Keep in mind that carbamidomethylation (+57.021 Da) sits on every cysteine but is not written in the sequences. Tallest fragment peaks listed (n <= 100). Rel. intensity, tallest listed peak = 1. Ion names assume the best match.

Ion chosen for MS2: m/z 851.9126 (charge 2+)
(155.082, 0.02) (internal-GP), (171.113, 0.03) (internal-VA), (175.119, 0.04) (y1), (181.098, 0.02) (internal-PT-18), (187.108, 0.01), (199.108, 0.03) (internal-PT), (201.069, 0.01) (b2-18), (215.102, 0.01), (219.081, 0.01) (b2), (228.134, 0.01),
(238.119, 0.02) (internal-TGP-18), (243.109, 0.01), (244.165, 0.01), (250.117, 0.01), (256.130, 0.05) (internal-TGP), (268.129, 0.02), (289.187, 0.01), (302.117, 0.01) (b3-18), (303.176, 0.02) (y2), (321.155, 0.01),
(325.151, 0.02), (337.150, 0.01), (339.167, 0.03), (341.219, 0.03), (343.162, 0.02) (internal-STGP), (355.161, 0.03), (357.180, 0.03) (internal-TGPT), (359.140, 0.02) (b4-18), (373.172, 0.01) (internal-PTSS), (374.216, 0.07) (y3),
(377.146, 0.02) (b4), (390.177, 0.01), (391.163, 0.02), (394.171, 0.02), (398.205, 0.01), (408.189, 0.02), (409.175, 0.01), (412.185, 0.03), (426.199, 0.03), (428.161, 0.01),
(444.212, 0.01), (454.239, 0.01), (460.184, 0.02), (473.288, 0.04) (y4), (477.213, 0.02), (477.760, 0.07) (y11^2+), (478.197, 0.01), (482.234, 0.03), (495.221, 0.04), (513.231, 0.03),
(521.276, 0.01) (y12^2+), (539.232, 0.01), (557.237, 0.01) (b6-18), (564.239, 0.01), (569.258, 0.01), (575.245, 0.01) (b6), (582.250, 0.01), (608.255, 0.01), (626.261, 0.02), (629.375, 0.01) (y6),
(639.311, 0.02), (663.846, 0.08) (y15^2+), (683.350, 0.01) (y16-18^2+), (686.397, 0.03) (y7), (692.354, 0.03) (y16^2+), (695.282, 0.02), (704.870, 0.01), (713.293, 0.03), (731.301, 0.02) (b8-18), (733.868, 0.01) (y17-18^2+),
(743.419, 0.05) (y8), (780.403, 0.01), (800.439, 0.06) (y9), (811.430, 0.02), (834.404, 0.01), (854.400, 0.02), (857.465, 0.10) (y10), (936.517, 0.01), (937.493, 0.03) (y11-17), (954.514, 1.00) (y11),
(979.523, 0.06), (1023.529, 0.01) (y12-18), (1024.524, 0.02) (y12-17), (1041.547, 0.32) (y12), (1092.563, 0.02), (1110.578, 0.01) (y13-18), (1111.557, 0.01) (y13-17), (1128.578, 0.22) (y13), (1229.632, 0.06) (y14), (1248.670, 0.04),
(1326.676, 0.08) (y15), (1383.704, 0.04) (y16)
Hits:
1. MSTGPTSSPGGGGGVVAQR: very strong, 99%
Molecular formula: C68H115N23O26S | Bond coverage: 16 of 18 | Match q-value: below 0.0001 | Order not shown by the fragments: M1-S2, G14-V15

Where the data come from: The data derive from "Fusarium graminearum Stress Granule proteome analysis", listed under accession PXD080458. Material from Fusarium graminearum was analysed. Recorded for this sample: extract: stress granule-enriched fraction. enzyme=trypsin. Instrument used: Q Exactive.